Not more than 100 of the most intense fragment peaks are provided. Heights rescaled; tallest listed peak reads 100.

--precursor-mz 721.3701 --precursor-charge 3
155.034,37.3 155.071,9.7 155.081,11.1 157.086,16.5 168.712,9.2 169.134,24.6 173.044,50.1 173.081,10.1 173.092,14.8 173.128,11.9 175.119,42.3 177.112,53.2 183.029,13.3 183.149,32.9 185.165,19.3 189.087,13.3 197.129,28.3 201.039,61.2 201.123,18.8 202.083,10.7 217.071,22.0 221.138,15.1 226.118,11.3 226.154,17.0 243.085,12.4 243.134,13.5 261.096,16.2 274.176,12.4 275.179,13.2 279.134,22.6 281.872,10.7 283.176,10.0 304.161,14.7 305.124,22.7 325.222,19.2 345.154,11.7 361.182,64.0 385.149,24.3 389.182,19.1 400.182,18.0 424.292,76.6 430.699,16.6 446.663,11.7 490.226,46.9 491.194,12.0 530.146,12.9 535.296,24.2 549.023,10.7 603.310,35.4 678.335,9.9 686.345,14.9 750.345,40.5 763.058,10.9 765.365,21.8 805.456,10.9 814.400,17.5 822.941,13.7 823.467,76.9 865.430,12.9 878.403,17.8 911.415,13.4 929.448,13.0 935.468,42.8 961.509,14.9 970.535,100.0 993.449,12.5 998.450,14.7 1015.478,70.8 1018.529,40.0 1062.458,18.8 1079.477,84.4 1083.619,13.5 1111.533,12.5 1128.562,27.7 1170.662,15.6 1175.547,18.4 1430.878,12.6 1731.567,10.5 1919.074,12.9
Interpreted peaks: 970.54: b9 | 1079.48: y9 | 823.47: b8 | 424.29: b4 | 1015.48: y9-CH4SO | 361.18: y3 | 490.23: y4 | 175.12: y1 | 750.35: y6 | 603.31: y5 | 1128.56: y10-CH4SO | 325.22: b3 | 389.18: internal QM[+15.9949]L | 1062.46: y9-NH3 | 400.18: internal PSNT | 878.40: y7 | 814.40: y7-CH4SO | 226.15: b2 | 430.70: y7-H2O^2+ | 1170.66: b11 | 686.35: y6-CH4SO | 304.16: y2 | 1083.62: b10 | 805.46: b8-H2O
Likeliest peptide: KPVVPSNTFLSNQM[+15.9949]LEGER
Confidence: 0.99
Other possibilities: none
Mods: oxidation on M14; Chemical formula: C93H152N26O31S; Calculated monoisotopic mass: 2161.0838 Da; Precursor mass error: +2.2 ppm; Precursor neutral mass: 2161.088 Da; Order taken from the database: K1-P2, P5-T8

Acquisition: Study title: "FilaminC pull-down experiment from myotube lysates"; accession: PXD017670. Species in the dataset: Homo sapiens and Mus musculus. Conditions of this sample: strain: C2 myotubes; material: myotube lysate pull-down eluate (gel band). Proteins were digested with trypsin. Instrument: Q Exactive. These are deconvoluted peaks, so an ion of higher charge, the precursor included, can appear at its 1+ m/z.